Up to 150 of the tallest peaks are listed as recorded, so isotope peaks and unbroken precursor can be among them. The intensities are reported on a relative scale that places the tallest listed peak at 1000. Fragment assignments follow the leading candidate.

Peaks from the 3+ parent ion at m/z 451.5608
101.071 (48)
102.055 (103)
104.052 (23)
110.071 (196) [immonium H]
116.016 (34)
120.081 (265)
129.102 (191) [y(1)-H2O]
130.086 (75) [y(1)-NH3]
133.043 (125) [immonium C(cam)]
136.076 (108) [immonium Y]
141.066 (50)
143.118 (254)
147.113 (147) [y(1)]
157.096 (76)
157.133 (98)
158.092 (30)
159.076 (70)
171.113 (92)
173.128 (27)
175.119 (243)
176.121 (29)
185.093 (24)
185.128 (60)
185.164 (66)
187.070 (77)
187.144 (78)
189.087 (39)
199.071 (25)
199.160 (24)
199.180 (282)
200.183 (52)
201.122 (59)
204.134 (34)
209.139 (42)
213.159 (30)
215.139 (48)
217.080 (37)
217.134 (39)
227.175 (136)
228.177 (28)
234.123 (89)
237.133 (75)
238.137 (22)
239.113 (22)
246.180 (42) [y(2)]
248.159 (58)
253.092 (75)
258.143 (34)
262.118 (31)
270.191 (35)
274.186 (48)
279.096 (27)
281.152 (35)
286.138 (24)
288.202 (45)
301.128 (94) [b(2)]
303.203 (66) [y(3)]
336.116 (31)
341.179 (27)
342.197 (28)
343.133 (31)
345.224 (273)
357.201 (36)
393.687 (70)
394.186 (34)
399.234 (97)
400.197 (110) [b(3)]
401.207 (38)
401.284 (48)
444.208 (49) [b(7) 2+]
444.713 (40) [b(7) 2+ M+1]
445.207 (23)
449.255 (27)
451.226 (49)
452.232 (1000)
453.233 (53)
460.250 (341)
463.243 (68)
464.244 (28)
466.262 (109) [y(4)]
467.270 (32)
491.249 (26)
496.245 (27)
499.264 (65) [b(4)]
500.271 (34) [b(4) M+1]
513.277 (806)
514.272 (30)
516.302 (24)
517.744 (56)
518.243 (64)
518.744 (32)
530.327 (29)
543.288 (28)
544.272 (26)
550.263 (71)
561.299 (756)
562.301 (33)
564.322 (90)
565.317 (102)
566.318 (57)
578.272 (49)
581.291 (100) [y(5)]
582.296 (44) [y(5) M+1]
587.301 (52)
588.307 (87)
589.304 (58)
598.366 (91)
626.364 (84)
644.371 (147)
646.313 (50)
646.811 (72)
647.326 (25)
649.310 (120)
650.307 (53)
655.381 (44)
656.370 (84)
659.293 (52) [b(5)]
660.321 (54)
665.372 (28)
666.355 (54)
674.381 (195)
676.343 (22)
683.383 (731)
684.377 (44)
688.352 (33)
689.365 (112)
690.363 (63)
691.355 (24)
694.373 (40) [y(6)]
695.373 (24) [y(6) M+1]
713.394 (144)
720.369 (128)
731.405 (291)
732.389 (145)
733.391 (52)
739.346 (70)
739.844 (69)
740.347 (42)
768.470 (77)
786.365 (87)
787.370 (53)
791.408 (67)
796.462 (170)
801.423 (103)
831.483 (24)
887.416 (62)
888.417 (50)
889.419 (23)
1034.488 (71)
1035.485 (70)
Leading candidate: YHVVC[Carbamidomethyl]LDYGVK (confidence 0.90)
Modified residues: carbamidomethylation on C5 | Theoretical neutral mass: 1351.6595 Da | Explained intensity: 12% | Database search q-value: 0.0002

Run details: Enzyme: trypsin. Instrument: Orbitrap Exploris 480, HCD.